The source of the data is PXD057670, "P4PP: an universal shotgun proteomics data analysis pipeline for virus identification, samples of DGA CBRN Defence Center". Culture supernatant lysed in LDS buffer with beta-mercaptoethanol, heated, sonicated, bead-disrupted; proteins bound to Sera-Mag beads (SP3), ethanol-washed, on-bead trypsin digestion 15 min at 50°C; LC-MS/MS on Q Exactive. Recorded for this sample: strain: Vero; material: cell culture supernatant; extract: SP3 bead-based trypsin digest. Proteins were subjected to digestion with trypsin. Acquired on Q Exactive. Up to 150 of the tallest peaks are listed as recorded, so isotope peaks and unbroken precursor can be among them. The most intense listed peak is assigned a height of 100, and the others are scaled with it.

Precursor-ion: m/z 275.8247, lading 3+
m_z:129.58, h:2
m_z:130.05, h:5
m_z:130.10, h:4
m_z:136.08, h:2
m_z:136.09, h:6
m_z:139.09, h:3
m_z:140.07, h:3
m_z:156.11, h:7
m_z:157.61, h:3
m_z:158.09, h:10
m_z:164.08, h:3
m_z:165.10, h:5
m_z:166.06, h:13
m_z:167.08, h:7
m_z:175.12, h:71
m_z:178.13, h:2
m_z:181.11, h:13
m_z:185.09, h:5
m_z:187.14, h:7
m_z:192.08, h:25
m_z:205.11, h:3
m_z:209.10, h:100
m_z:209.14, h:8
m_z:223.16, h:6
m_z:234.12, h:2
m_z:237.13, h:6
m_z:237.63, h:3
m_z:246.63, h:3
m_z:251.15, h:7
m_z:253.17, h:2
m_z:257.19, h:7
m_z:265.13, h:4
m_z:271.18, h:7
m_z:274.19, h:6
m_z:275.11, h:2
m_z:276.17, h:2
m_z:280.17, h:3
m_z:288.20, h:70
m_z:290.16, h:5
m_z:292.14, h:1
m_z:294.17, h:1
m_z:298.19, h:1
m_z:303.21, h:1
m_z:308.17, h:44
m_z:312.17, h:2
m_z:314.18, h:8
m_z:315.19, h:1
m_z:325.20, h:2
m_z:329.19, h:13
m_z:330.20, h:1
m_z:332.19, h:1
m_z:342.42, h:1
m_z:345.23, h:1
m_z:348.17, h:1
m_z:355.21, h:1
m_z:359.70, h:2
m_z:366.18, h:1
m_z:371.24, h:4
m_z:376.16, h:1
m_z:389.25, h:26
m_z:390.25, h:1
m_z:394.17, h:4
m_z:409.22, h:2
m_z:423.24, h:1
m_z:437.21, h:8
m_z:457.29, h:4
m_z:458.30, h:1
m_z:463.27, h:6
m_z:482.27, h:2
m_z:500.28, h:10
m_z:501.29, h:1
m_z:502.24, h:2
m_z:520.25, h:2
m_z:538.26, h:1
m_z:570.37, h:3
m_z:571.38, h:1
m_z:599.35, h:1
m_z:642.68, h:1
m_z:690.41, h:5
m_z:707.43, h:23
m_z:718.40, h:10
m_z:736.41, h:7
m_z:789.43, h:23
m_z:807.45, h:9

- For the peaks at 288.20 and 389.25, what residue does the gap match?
  The observed gap, 101.05, agrees with the residue mass of threonine (T), 101.05.

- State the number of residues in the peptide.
  7 residues.

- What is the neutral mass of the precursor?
  Neutral mass = 3 × (m/z − 1.00728) = 824.452 Da.

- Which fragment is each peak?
  175.12 → y1 +R
288.20 → y2 +L
389.25 → y3 +T
209.10 → b2 +AH
308.17 → b3 +V
437.21 → b4 +E
538.26 → b5 +T
158.09 → y1-NH3
271.18 → y2-NH3
371.24 → y3-H2O
500.28 → y4-H2O
599.35 → y5-H2O
736.41 → y6-H2O
290.16 → b3-H2O
520.25 → b5-H2O
181.11 → a2
280.17 → a3
409.22 → a4
209.14 → internal HV-CO
237.13 → internal HV
348.17 → internal HVE-H2O
366.18 → internal HVE
390.25 → y3 iso1
501.29 → y4-H2O iso1

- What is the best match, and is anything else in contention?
  AHVETLR
Chance of being right: 95%

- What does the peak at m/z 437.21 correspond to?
  The identity of the m/z 437.21 peak is b4: the first 4 residues (AHVE), charge 1+.

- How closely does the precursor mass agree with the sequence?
  The deviation from the calculated m/z of 275.8241 is +2.2 ppm.

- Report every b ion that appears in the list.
  b2, b3, b4 and b5.